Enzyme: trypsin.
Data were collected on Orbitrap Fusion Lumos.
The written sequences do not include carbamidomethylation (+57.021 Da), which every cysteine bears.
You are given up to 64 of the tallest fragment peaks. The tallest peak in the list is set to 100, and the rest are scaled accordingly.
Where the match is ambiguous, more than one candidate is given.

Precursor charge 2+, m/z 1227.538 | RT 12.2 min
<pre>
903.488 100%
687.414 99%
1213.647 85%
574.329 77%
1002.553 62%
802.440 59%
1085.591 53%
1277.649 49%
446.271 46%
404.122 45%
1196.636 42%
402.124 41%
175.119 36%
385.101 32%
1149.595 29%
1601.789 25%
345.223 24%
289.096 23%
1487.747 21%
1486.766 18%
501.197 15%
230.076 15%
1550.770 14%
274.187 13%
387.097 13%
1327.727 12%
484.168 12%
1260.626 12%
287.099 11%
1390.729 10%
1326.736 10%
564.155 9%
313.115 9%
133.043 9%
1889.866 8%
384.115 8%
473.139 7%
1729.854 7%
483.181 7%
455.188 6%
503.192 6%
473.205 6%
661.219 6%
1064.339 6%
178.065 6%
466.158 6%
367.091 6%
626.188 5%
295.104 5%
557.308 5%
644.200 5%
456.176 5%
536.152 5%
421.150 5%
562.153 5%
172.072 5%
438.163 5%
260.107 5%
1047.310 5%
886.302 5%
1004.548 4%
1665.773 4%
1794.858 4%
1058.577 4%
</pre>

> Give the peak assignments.
133.043: imm. C(cam), 172.072: int. NG, 175.119: y1, 230.076: b2, 260.107: int. VC, 274.187: y2, 287.099: b3, 289.096: int. CQ, 345.223: y3, 384.115: b4-18, 385.101: b4-17, 402.124: b4, 404.122: int. CQD, 446.271: y4, 483.181: b5-18, 484.168: b5-17, 501.197: b5, 503.192: int. DVCQ, 557.308: y5-17, 564.155: int. CQDC, 574.329: y5, 644.200: b6-17, 661.219: b6, 687.414: y6, 802.440: y7, 886.302: b8-18, 903.488: y8, 1002.553: y9, 1047.310: b9-17, 1064.339: b9, 1085.591: y10-64, 1149.595: y10, 1213.647: y11-64, 1260.626: y11-17, 1277.649: y11, 1326.736: y12-64, 1390.729: y12, 1486.766: y13-64, 1550.770: y13, 1601.789: y14-64, 1729.854: y15-64

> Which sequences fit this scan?
DNGDVCQDCIQM(ox)VTDIQTAVR
Confidence: very strong
Competing matches: none close

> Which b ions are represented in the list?
b2, b3, b4, b5, b6 and b9.

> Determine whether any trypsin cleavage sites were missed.
No missed sites.